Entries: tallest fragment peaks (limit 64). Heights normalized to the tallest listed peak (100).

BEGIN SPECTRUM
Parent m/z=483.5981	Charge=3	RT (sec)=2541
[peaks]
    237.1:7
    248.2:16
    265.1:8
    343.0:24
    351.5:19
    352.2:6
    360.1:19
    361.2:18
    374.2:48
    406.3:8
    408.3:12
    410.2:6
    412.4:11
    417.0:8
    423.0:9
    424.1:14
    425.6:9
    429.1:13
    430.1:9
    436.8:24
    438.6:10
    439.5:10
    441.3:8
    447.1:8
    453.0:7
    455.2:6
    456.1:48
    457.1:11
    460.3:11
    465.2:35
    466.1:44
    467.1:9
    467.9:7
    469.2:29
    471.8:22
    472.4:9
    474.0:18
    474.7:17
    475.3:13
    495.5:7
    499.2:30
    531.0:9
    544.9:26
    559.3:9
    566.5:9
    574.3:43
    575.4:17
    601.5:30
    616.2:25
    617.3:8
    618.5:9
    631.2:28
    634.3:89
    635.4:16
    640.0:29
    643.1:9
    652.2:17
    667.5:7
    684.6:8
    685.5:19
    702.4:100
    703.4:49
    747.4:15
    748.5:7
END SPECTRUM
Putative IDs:
1) AVM[Oxidation]TSAGIQNVLTK (confidence 0.99)
PTMs: oxidation on M3; Elemental formula: C61H109N17O21S; Calculated monoisotopic mass: 1447.7705 Da; Mass error: +1.4 ppm; Source protein: Small ribosomal subunit protein uS5 (rpsE, A0A7W7ZA19)
Peak labels:
ion	m/z
y6	702.4
b7	634.3
y6 M+1	703.4
b8²⁺	374.2
y5	574.3
b12²⁺	601.5
y12²⁺	640.0
b11²⁺	544.9
y8²⁺	436.8
b13²⁺	652.2
y5 M+1	575.4
y2	248.2
b7 M+1	635.4
b8	747.4
y7²⁺	408.3
y4	460.3
b6-H2O	559.3
y9²⁺	472.4
y11²⁺	566.5
b10²⁺	495.5
b8 M+1	748.5

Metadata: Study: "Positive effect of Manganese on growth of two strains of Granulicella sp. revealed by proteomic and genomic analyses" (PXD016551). Sampled organism(s): Granulicella sp. The peptides come from proteins digested with trypsin. Instrument: LTQ Orbitrap Velos (fragmentation by CID). Fragment m/z values are accurate only to about 0.5.